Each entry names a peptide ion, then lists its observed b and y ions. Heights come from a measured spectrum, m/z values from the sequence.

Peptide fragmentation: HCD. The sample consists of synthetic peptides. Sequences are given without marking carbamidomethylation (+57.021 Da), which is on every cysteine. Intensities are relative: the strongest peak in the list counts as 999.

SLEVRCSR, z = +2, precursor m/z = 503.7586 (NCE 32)
175.119 ... 140 y1
201.123 ... 320 b2
262.151 ... 30 y2
330.166 ... 130 b3
339.179 ... 999 y5^2+
403.701 ... 50 y6^2+
422.182 ... 100 y3
460.243 ... 30 y7^2+
585.336 ... 70 b5
677.351 ... 30 y5
745.366 ... 30 b6
806.394 ... 30 y6
832.398 ... 50 b7

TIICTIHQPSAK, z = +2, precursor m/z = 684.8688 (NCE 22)
147.113 ... 50 y1
215.139 ... 260 b2
218.150 ... 20 y2
328.223 ... 100 b3
402.235 ... 290 y4
488.254 ... 40 b4
521.261 ... 200 y9^2+
530.293 ... 130 y5
577.803 ... 999 y10^2+
589.301 ... 20 b5
634.345 ... 50 y11^2+
667.352 ... 200 y6
702.385 ... 10 b6
780.436 ... 100 y7
839.444 ... 140 b7
881.484 ... 180 y8
967.503 ... 210 b8
1041.515 ... 280 y9
1151.588 ... 20 b10
1154.599 ... 270 y10
1222.625 ... 60 b11

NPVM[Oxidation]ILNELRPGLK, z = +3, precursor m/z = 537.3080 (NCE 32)
147.113 ... 260 y1
159.113 ... 50 y3^2+
212.103 ... 150 b2
260.197 ... 20 y2
311.171 ... 230 b3
342.232 ... 190 y6^2+
406.753 ... 30 y7^2+
414.271 ... 230 y4
458.207 ... 60 b4
463.775 ... 180 y8^2+
520.317 ... 599 y9^2+
570.372 ... 90 y5
571.291 ... 60 b5
576.859 ... 360 y10^2+
598.826 ... 20 b10^2+
650.376 ... 999 y11^2+
683.456 ... 140 y6
699.911 ... 220 y12^2+
748.437 ... 80 y13^2+
812.499 ... 130 y7
926.542 ... 320 y8
1039.626 ... 200 y9
1152.710 ... 70 y10

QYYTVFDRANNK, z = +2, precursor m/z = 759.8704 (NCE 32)
147.113 ... 154 y1
261.156 ... 154 y2
292.129 ... 384 b2
455.193 ... 307 b3
532.778 ... 77 y9^2+
602.337 ... 307 y5
686.818 ... 230 b11^2+
717.364 ... 307 y6
864.432 ... 999 y7
963.501 ... 538 y8
1064.548 ... 845 y9
1227.612 ... 999 y10
1390.675 ... 77 y11

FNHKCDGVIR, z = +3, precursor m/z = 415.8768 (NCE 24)
175.119 ... 110 y1
262.119 ... 130 b2
264.140 ... 20 b4^2+
288.203 ... 250 y2
344.155 ... 80 b5^2+
360.179 ... 70 y6^2+
387.271 ... 100 y3
399.178 ... 60 b3
401.669 ... 240 b6^2+
424.226 ... 240 y7^2+
430.179 ... 50 b7^2+
444.293 ... 440 y4
479.714 ... 50 b8^2+
492.756 ... 999 y8^2+
527.273 ... 40 b4
536.256 ... 10 b9^2+
549.777 ... 579 y9^2+
559.320 ... 200 y5
687.303 ... 10 b5
719.350 ... 200 y6
847.445 ... 110 y7
859.352 ... 10 b7